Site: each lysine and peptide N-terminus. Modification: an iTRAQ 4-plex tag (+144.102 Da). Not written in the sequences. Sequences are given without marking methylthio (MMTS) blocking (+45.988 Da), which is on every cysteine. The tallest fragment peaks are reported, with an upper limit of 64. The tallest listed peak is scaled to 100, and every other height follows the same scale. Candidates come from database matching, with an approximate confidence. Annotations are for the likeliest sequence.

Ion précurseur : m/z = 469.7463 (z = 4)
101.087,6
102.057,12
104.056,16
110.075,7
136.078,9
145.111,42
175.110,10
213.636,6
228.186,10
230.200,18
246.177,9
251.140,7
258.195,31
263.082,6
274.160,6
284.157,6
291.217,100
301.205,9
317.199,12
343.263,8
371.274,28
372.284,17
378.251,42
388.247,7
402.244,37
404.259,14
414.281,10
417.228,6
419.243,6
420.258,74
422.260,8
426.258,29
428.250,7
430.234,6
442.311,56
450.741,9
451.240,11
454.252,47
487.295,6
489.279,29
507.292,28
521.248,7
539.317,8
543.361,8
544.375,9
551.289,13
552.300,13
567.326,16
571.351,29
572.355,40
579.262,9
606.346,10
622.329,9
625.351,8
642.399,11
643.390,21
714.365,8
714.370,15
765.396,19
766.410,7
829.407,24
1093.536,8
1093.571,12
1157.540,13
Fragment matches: 291.217 is y1 +K, 378.251 is y2 +S, 507.292 is y3 +E, 317.199 is b2 +TA, 454.252 is b3 +H, 567.326 is b4 +L, 714.370 is b5 +M[Oxidation], 829.407 is b6 +D, 1157.540 is b10, 579.262 is b10++, 489.279 is y3-H2O, 1093.536 is b10-CH4SO, 426.258 is a3, 145.111 is whole tag
Call: TAHLM[Oxidation]DVGGDLVESK
Reliability: secure, 99%
Modifications: oxidation on M5
Elemental formula: C74[13C]6H134N20[15N]2O27S
Theoretical neutral mass: 1874.9651 Da
Share of listed intensity explained: 37%
Backbone bonds with an ion: 9 of 14
From protein: YtxH domain-containing protein (DN052_06405, A0A2W1K899)
Species: Acidithiobacillus ferrooxidans

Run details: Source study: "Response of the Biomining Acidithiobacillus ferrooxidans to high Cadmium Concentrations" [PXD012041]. The sample under study is from Acidithiobacillus ferrooxidans ATCC 53993. The protein sample was treated with trypsin for digestion. Which instrument? TripleTOF 5600.